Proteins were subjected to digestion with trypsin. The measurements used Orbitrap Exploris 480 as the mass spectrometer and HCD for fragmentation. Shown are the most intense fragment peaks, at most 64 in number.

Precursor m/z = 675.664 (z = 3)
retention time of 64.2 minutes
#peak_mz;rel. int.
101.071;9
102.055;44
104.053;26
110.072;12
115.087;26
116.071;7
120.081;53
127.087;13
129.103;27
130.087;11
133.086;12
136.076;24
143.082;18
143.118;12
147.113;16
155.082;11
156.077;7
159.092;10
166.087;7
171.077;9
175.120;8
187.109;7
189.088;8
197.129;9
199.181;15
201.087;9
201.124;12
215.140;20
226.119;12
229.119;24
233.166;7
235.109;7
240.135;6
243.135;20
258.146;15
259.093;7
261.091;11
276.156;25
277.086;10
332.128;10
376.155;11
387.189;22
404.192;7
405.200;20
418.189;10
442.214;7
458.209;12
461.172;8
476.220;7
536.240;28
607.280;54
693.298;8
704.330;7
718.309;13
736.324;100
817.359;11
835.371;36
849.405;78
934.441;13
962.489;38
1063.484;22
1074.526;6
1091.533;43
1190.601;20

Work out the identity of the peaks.
y1 147.113
y2 276.156
y3 405.200
y4 536.240
y5 607.280
y6 736.324
y7 849.405
y8 962.489
y9 1091.533
y10 1190.601
b5 476.220
b8 835.371
b9 934.441
b10 1063.484
y1-H2O 129.103
y1-NH3 130.087
y2-H2O 258.146
y3-H2O 387.189
y6-H2O 718.309
b5-H2O 458.209
b8-H2O 817.359
int SV 187.109
int EA 201.087
int EV-CO 201.124
int EL-CO 215.140
int EV 229.119
int EL 243.135
int EE 259.093
int ME 261.091
int EAM 332.128
int EAME 461.172
imm. E 102.055
imm. M 104.053

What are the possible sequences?
1. ASMSVMEVVELIEAMEEK: near certain